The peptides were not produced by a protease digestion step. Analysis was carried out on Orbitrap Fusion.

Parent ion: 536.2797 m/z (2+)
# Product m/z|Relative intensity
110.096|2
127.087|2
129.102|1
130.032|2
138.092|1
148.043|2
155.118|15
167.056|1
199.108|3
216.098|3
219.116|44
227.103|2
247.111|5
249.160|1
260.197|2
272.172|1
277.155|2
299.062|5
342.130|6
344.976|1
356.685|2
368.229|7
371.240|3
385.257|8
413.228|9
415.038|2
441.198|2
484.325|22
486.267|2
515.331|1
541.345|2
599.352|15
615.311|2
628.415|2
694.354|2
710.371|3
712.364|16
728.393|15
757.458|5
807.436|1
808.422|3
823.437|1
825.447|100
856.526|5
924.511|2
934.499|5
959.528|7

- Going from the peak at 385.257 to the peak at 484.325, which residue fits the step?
  The spacing comes out at 99.068. That corresponds to valine (V), residue mass 99.068.

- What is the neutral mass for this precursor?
  Applying (m/z − 1.00728) × 2 yields 1070.545 Da.

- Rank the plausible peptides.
  M[Oxidation]VPEDVPRL [0.99]

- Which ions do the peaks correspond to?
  [(385.257, "y3"), (484.325, "y4"), (599.352, "y5"), (728.393, "y6"), (825.447, "y7"), (413.228, "y7^2"), (924.511, "y8"), (247.111, "b2"), (368.229, "y3-NH3"), (807.436, "y7-H2O"), (808.422, "y7-NH3"), (219.116, "a2"), (199.108, "internal PE-CO"), (227.103, "internal PE"), (342.130, "internal PED"), (441.198, "internal VPED"), (694.354, "internal PEDVPR")]